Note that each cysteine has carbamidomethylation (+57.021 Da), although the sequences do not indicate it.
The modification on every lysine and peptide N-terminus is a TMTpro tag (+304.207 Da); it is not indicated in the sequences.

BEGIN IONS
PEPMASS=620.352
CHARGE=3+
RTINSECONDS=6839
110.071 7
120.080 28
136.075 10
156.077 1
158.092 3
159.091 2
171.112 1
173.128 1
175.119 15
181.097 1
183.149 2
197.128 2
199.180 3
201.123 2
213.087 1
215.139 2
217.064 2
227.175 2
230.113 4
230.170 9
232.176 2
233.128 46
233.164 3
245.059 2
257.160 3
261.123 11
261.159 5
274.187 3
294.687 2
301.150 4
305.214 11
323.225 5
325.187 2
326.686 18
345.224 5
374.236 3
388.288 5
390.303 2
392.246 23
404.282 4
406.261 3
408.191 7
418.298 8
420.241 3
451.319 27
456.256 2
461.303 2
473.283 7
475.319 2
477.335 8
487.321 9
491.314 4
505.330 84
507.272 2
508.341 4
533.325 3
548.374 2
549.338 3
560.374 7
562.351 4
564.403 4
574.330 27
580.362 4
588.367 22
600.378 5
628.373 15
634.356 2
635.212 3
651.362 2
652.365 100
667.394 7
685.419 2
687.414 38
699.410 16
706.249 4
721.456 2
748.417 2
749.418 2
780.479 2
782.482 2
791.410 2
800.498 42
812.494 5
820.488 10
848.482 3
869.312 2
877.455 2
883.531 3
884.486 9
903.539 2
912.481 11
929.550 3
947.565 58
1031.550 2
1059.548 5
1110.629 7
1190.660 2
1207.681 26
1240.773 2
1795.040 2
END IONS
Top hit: SLM[Oxidation]PYFLLTQAVR (very high, 99%)
PTMs: oxidation on M3 | Elemental formula: C80[13C]7H140N18[15N]2O22S | Calculated monoisotopic mass: 1858.0347 Da | Matched intensity: 73% | Bonds covered: 12 of 12 | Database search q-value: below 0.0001 | Protein's organism: Mus musculus | Observed mass: 1858.034 Da | Order not shown by the fragments: none
Annotated peaks: 175.119 y1 +R; 274.187 y2 +V; 345.224 y3 +A; 473.283 y4 +Q; 574.330 y5 +T; 687.414 y6 +L; 800.498 y7 +L; 947.565 y8 +F; 1110.629 y9 +Y; 1207.681 y10 +P; 392.246 b1 +S; 505.330 b2 +L; 652.365 b3 +M[Oxidation]; 749.418 b4 +P; 912.481 b5 +Y; 1059.548 b6 +F; 158.092 y1-17; 257.160 y2-17; 456.256 y4-17; 782.482 y7-18; 929.550 y8-18; 1190.660 y10-17; 487.321 b2-18; 588.367 b3-64; 634.356 b3-18; 685.419 b4-64; 848.482 b5-64; 477.335 a2; 884.486 a5; 1031.550 a6; 171.112 int. AV; 197.128 int. LT-18; 199.180 int. LL-28; 215.139 int. LT; 227.175 int. LL; 230.113 int. TQ; 233.128 int. PY-28; 233.164 int. FL-28; 261.123 int. PY; 261.159 int. FL; 301.150 int. TQA; 408.191 int. PYF; 120.080 F immonium; 136.075 Y immonium; 305.214 intact tag

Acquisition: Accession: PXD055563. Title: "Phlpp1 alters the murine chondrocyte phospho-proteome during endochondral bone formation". The sample was taken from Mus musculus. Sample conditions: material: chondrocytes; extract: total protein (unenriched); fraction: 09. enzyme=trypsin. Measured on Orbitrap Fusion Lumos.